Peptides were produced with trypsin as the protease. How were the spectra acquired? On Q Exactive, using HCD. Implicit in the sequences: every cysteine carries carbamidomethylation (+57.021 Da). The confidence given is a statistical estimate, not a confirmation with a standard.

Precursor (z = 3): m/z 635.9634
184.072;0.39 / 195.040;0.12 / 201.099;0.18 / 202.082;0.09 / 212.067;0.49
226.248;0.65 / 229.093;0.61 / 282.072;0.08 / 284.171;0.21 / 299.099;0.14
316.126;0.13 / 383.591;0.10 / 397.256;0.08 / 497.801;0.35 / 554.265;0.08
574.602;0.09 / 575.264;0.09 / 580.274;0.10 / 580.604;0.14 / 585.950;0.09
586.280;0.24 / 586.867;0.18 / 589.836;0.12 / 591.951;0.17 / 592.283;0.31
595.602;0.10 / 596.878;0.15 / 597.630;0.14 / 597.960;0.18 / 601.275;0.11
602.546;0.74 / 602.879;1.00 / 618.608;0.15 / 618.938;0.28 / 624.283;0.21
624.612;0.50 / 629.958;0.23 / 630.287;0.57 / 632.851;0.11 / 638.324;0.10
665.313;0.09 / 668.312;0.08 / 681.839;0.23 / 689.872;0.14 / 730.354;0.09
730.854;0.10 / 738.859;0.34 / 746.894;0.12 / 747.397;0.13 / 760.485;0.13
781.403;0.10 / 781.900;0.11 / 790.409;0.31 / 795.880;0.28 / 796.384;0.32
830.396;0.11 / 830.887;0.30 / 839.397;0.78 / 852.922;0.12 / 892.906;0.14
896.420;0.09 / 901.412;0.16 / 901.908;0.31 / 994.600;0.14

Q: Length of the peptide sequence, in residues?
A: The peptide has 16 residues.

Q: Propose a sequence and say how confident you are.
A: NNSNNSNS(ph)PHHLLLHK
Reliability: highly likely
Other candidates: NNSNNS(ph)NSPHHLLLHK (less likely)

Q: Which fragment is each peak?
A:
184.072  int NS-H2O
201.099  a2
202.082  int NS
212.067  b2-NH3
229.093  b2
284.171  y2
299.099  b3-NH3
316.126  b3
397.256  y3
497.801  y8++
629.958  parent-H2O+++
630.287  parent-NH3+++
632.851  y11-H3PO4++
638.324  y10++
681.839  y11++
689.872  y12-H3PO4++
730.354  y12-NH3++
730.854  y12-NH3++ M+1
738.859  y12++
746.894  y13-H3PO4++
747.397  y13-H3PO4++ M+1
760.485  y6
790.409  y14-H3PO4++
795.880  y13++
796.384  y13++ M+1
830.396  y14-H2O++
830.887  y14-NH3++
839.397  y14++
896.420  y15++
994.600  y8

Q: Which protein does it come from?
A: At5g55210 (MCO15.16, Q9FLP2), residues 55 to 70; the same sequence is also encoded elsewhere (other genes: 2).

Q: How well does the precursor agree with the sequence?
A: The computed m/z is 635.9620; the error is therefore +2.1 ppm.

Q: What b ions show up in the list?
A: b2 and b3.